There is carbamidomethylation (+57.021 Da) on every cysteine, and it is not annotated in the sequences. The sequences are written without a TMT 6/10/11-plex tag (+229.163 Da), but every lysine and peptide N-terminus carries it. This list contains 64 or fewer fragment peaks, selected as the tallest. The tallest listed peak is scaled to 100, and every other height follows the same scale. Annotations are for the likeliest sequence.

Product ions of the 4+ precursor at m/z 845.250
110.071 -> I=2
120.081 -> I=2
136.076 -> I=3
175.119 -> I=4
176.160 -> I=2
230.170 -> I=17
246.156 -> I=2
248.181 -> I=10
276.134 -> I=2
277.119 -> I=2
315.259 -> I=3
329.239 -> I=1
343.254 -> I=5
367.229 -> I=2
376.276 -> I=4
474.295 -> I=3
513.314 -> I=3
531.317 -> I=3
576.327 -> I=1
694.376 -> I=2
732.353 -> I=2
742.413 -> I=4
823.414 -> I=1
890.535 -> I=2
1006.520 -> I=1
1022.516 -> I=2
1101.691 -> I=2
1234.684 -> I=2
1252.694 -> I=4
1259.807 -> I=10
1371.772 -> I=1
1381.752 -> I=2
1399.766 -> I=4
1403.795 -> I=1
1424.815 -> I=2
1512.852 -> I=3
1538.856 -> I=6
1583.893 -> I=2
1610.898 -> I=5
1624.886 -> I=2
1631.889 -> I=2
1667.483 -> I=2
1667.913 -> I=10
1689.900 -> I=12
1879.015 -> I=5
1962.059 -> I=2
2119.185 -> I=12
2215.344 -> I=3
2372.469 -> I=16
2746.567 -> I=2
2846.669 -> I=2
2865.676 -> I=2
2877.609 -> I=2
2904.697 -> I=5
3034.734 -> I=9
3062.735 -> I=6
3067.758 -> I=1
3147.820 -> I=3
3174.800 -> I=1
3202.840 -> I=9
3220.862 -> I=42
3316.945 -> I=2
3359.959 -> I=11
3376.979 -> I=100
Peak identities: y1 175.119, y4 513.314, y8 1259.807, y14 2372.469, y19 2904.697, b1 343.254, b2 474.295, b3 531.317, b5 742.413, b7 1006.520, b13 2119.185, b17 2865.676, a1 315.259, imm(Y) 136.076, whole tag 230.170
Sequences that fit:
1) IMGPNYTPGKKEDLYLKPIQR - 0.90
Chemical formula: C144[13C]16H261N33[15N]4O39S; Calculated mass: 3376.9716 Da; Taxon: Homo sapiens; Order not shown by the fragments: P4-N5, Y6-T7, P8-D13, L14-K17, P18-Q20

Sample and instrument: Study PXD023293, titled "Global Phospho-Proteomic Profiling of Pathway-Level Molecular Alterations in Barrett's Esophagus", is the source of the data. Source organism: Homo sapiens. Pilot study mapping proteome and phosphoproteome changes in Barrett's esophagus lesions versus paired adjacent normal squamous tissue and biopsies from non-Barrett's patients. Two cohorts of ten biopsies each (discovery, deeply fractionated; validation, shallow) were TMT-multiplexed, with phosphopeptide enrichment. Conditions of this sample: material: esophageal biopsy; multiplexed: Barrett's esophagus, paired adjacent normal and non-Barrett's control biopsies. Cleavage enzyme: trypsin. The mass spectrometer was Q Exactive HF-X. Fragment peaks have been charge-reduced to 1+ wherever their charge could be determined.